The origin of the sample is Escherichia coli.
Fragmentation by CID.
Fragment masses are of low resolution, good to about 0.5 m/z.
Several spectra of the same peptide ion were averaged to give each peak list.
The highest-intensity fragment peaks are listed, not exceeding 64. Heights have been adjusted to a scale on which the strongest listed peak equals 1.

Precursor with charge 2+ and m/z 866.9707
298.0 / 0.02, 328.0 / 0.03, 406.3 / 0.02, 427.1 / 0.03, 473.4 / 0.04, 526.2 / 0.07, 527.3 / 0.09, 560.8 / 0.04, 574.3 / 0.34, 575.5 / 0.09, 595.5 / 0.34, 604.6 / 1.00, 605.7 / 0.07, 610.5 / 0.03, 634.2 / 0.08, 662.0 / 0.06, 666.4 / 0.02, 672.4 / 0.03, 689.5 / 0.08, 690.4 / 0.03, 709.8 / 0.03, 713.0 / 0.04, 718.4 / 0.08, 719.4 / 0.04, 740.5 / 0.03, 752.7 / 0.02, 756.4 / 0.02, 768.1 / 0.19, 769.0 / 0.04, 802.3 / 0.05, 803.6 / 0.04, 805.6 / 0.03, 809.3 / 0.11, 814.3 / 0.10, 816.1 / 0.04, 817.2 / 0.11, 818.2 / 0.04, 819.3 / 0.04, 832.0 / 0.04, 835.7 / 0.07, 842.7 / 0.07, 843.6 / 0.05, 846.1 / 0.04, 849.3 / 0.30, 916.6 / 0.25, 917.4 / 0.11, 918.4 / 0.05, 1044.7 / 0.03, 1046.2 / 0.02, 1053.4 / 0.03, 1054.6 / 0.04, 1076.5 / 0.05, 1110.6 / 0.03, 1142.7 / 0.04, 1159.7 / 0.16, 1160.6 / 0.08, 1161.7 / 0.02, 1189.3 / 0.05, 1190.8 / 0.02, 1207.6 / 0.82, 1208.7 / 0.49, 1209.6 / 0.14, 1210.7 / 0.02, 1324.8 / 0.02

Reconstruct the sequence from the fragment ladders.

Precursor m/z 866.9707, charge 2+, neutral mass 1731.927 Da.

Starting from water plus a proton (19.018), the y series reads from the C-terminus:
y? 473.4: +454.4 = a stretch that the mass alone does not identify
y? 574.3: +100.9 = T
y? 689.5: +115.2 = D
y? 802.3: +112.8 = L/I
y? 916.6: +114.3 = perhaps N, or G + G
y? 1053.4: +136.8 = H
y? 1110.6: +57.2 = G
y? 1207.6: +97.0 = P
Step from the last y ion to MH+: 525.3 = a stretch that the mass alone does not identify

b series | from N-terminus | start H+ (1.007):
b? 298.0: +297.0 = a stretch that the mass alone does not identify
b? 526.2: +228.2 = a mass that would fit D + L/I, or E + V, or M + P, or N + N
b? 1044.7: +518.5 = a stretch that the mass alone does not identify
b? 1159.7: +115.0 = D

These singly charged ions give only part of the sequence: {297.0}{228.2}PGH{114.3}LDT{454.4}. Leu and Ile weigh the same, so both are written L.

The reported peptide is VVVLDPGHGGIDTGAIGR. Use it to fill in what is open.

297.0 Da is VVV, whose residues add up to 297.205.
228.2 Da is LD, whose residues add up to 228.111.
114.3 Da is GG, whose residues add up to 114.043.
454.4 Da is GAIGR, whose residues add up to 454.265.
Total: 1731.927 Da calculated, 1731.927 Da from the precursor.

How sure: 99%
Fragment annotation:
* 604.6 = y13^2
* 1207.6 = y13
* 1208.7 = y13+i
* 595.5 = y13-H2O^2 or a6
* 574.3 = y6
* 916.6 = y10
* 768.1 = y16^2
* 1159.7 = b12
* 917.4 = y10+i
* 817.2 = b8 or y17^2
* 527.3 = y11^2
* 1160.6 = b12+i
* 689.5 = y7
* 718.4 = y15^2
* 526.2 = b5
* 662.0 = y14^2
* 802.3 = y8
* 473.4 = y5
* 1053.4 = y11
* 690.4 = y7+i
* 1044.7 = b11
* 672.4 = y7-NH3
* 1110.6 = y12
* 298.0 = b3